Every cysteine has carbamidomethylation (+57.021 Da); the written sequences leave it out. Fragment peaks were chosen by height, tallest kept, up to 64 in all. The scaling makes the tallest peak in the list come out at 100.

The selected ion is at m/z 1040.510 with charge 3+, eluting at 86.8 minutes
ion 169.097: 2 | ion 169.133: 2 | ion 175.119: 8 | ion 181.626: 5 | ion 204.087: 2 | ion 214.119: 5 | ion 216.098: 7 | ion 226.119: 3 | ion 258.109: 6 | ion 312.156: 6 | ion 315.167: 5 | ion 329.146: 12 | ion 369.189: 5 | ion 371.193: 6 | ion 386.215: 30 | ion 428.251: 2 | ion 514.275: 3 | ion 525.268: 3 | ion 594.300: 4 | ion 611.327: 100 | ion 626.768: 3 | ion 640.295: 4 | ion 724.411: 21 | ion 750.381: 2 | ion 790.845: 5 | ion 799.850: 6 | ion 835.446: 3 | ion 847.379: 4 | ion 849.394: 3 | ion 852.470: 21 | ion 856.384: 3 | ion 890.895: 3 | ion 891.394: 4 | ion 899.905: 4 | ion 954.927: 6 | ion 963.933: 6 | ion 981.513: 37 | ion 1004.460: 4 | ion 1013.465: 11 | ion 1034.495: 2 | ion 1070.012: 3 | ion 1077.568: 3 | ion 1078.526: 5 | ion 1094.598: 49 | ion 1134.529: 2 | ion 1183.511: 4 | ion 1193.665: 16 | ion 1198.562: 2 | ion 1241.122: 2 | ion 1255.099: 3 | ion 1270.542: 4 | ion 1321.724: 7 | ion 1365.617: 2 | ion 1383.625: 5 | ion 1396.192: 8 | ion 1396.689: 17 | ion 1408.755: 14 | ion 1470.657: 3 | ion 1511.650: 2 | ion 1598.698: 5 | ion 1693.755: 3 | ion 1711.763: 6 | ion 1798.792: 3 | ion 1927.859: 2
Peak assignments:
m/z 175.119: y1 +R
m/z 386.215: y3 +PN
m/z 514.275: y4 +Q
m/z 611.327: y5 +P
m/z 724.411: y6 +L
m/z 852.470: y7 +Q
m/z 981.513: y8 +E
m/z 1094.598: y9 +I
m/z 1193.665: y10 +V
m/z 1321.724: y11 +Q
m/z 1408.755: y12 +S
m/z 1396.192: y25(2+)
m/z 214.119: b3 +AAA
m/z 329.146: b4 +D
m/z 525.268: b6 +PV
m/z 640.295: b7 +D
m/z 1078.526: b11
m/z 1511.650: b15
m/z 799.850: b16(2+) +S
m/z 1711.763: b17 +I
m/z 856.384: b17(2+)
m/z 1798.792: b18 +S
m/z 899.905: b18(2+)
m/z 963.933: b19(2+) +Q
m/z 1013.465: b20(2+) +V
m/z 1070.012: b21(2+) +I
m/z 1134.529: b22(2+) +E
m/z 1198.562: b23(2+) +Q
m/z 1255.099: b24(2+) +L
m/z 369.189: y3-NH3
m/z 594.300: y5-NH3
m/z 835.446: y7-NH3
m/z 1077.568: y9-NH3
m/z 790.845: b16-H2O(2+)
m/z 1693.755: b17-H2O
m/z 847.379: b17-H2O(2+)
m/z 890.895: b18-H2O(2+)
m/z 954.927: b19-H2O(2+)
m/z 1004.460: b20-H2O(2+)
m/z 216.098: internal SQ
m/z 226.119: internal PQ
m/z 258.109: internal EQ
m/z 312.156: internal DPV
m/z 315.167: internal SQV
m/z 371.193: internal IEQ
m/z 428.251: internal ISQV
m/z 891.394: b18-H2O(2+)+i
m/z 1396.689: y25(2+)+i
Best candidate: AAADPVDSTHLGTCDSISQVIEQLPQPNR
Assignment confidence: 99%
PTMs: only the fixed ones; Calculated monoisotopic mass: 3118.4989 Da; Bonds covered: 18 of 28; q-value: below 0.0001; Residues whose order the peaks leave open: P5-V6, S8-L11, G12-D15, P27-N28

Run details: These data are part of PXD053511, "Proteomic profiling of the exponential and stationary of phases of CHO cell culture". The biological material was derived from Cricetulus griseus. Conditions of this sample: strain: CHO-K1GS (non-antibody producing); material: cell pellet; medium: CD FortiCHO with 4 mM L-glutamine; treatment: cycloheximide before harvest; dose: 100 µg/ml for 5 min; time: 96 h (exponential phase). Digestion protease: trypsin. The instrument was Orbitrap Eclipse, and the fragmentation method was HCD.